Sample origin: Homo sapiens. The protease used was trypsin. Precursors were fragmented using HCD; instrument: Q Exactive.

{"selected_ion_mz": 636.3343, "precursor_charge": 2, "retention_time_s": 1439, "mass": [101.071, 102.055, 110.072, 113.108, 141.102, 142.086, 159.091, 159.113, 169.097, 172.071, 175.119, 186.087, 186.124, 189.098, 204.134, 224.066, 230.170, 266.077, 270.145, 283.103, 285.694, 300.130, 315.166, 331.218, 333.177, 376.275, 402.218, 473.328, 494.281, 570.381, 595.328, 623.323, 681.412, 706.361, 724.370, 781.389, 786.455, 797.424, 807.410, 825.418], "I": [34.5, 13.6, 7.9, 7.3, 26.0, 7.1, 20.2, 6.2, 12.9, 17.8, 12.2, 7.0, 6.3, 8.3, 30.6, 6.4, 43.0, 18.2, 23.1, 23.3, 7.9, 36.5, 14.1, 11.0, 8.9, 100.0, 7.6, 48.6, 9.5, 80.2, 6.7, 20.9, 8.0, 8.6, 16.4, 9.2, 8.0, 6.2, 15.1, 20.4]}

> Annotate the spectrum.
y1 = 376.275 | y2 = 473.328 | y3 = 570.381 | y5 = 786.455 | b2 = 172.071 | b3 = 300.130 | y4-H2O = 681.412 | b3-NH3 = 283.103 | GQ internal = 186.087 | imm. Q = 101.071 | imm. E = 102.055 | imm. W = 159.091 | intact tag = 230.170

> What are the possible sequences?
NGQWSEPPK(tmt) [99%]

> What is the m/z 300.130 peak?
What appears at m/z 300.130 is b3, namely the first 3 residues (NGQ), charge 1+.